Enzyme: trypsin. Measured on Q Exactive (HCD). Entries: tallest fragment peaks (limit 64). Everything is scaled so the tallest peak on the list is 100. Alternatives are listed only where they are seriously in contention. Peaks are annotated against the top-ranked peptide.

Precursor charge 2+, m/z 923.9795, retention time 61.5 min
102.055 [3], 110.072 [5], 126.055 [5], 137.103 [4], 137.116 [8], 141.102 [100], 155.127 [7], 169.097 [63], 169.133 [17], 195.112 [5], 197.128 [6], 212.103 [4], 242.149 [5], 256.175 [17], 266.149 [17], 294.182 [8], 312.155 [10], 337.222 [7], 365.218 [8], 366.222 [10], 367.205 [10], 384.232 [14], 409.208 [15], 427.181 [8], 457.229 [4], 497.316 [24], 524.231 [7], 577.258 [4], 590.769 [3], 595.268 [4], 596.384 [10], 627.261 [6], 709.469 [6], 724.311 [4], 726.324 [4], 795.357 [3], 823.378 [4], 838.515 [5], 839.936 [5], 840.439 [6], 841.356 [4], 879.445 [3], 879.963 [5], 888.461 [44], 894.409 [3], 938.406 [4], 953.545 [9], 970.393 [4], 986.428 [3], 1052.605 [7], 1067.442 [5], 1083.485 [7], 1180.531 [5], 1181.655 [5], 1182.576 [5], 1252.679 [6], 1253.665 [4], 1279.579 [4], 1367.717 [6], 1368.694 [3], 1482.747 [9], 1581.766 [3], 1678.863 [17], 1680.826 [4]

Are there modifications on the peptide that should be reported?
Modified: yes (a heavy SILAC label on K17).

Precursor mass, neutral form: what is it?
With 1.00728 as the proton mass, (m/z − 1.00728) × 2 = 1845.944 Da.

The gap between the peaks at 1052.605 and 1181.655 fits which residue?
Between the peaks lies a gap of 129.050, matching glutamate (E), for which the residue mass is 129.043.

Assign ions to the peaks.
102.055  E immonium
137.116  y1-H2O
141.102  a2
155.127  y1
169.097  b2
169.133  int(PV-CO)
195.112  int(PP)
197.128  int(PV)
242.149  int(LQ)
256.175  y2
266.149  b3
294.182  int(PPV)
312.155  int(PVD)
337.222  a4
365.218  b4
366.222  y3-H2O
367.205  y3-NH3
384.232  y3
409.208  int(PPVD)
427.181  int(PVDD)
457.229  int(VDEL)
497.316  y4
524.231  int(PPVDD)
577.258  b6-H2O
595.268  b6
596.384  y5
627.261  int(PVDDAE)
709.469  y6
795.357  b8
838.515  y7
839.936  y15²⁺
840.439  y15²⁺ iso1
879.445  y16-H2O²⁺
888.461  y16²⁺
894.409  b9
953.545  y8
1052.605  y9
1181.655  y10
1252.679  y11
1367.717  y12
1482.747  y13
1678.863  y15

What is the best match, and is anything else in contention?
APPVDDAEVDELVLQTK(+8.01)
Probability: 0.99
Lower-ranked matches: n/a

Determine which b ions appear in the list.
b2, b3, b4, b6, b8 and b9.